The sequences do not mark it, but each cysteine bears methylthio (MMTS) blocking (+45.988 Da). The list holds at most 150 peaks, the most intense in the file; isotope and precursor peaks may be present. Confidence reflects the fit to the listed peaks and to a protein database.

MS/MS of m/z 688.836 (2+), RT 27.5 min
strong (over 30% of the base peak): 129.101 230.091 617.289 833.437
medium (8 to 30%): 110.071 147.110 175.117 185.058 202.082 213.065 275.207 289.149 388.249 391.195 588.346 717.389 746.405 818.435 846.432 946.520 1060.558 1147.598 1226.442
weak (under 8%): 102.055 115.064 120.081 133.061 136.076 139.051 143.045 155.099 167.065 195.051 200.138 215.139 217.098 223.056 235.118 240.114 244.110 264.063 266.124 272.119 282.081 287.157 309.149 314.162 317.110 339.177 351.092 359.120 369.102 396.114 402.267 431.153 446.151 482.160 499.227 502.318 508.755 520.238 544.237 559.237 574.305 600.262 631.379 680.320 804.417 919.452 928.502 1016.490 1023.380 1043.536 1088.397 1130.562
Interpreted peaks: y1 +K = 147.110, y2 +K = 275.207, y5 +ENL = 631.379, y6 +D = 746.405, y7 +S = 833.437, y8 +L = 946.520, y9 +N = 1060.558, y10 +S = 1147.598, y10++ = 574.305, b3 +DNS = 317.110, b4 +N = 431.153, b5 +L = 544.237, y1-H2O = 129.101, y8-H2O = 928.502, y9-NH3 = 1043.536, y10-NH3 = 1130.562, a2 = 202.082, parent-NH3++ = 680.320, int DEN = 359.120, int SDEN = 446.151, E immonium = 102.055
Possible sequences:
* DNSNLSDENLKK | 0.99
Chemical formula: C55H93N17O24
Calculated monoisotopic mass: 1375.6579 Da
Matched intensity: 36%
Cleavages seen: 8 of 11
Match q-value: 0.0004
Source protein: Tol-Pal system protein TolB (tolB, Q9PJ14)
Observed mass: 1375.657 Da
Stretches of unproven order: D1-N2, E8-L10

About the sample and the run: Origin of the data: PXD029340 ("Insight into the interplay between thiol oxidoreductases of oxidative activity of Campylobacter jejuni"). Species: Campylobacter jejuni subsp. jejuni 81116. The sample: strain: 81116; genome: CP000814; material: cells; extract: periplasmic proteins (osmotic shock, TCA precipitation); medium: BHI with 5% fetal bovine serum; time: 16-18 h; setting: microaerobic, 37 °C. Proteins were proteolysed with trypsin. Tandem mass spectra were obtained on Q Exactive.